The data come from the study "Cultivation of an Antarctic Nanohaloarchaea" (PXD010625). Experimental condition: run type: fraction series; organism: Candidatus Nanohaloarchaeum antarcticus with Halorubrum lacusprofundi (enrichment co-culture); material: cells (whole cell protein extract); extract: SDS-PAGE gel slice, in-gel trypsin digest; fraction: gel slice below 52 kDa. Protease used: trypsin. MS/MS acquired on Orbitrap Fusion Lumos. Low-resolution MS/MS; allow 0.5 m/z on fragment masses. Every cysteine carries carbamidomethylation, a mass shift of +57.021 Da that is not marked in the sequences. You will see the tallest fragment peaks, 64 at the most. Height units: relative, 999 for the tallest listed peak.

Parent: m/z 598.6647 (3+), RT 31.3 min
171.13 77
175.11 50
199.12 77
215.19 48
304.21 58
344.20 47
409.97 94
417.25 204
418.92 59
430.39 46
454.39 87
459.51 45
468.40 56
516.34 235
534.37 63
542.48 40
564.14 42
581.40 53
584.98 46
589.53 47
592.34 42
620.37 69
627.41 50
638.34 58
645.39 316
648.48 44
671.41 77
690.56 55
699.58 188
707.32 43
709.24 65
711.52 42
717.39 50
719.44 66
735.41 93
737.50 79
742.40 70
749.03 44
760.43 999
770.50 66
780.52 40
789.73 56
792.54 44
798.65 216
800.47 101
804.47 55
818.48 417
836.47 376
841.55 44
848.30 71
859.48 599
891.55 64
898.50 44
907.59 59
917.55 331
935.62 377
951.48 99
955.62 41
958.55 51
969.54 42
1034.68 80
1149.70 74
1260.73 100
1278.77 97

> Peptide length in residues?
17 residues.

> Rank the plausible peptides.
VVVVHGGSTVVDEVIER (prob. 0.99)

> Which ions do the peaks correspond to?
y1+ at 175.11; y2+ at 304.21; y3+ at 417.25; y4+ at 516.34; y5+ at 645.39; y6+ at 760.43; y7+ at 859.48; y7++ at 430.39; y8+ at 958.55; y13++ at 699.58; y14++ at 749.03; y15++ at 798.65; b2+ at 199.12; b5+ at 534.37; b7+ at 648.48; b8+ at 735.41; b9+ at 836.47; b9++ at 418.92; b10+ at 935.62; b10++ at 468.40; b11+ at 1034.68; b12+ at 1149.70; b13+ at 1278.77; y5-H2O+ at 627.41; y6-H2O+ at 742.40; y7-H2O+ at 841.55; b8-H2O+ at 717.39; b9-H2O+ at 818.48; b9-H2O++ at 409.97; b10-H2O+ at 917.55; a2+ at 171.13; a7+ at 620.37; y12+ or b13-H2O+ at 1260.73

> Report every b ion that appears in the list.
b2, b5, b7, b8, b9, b10, b11, b12 and b13.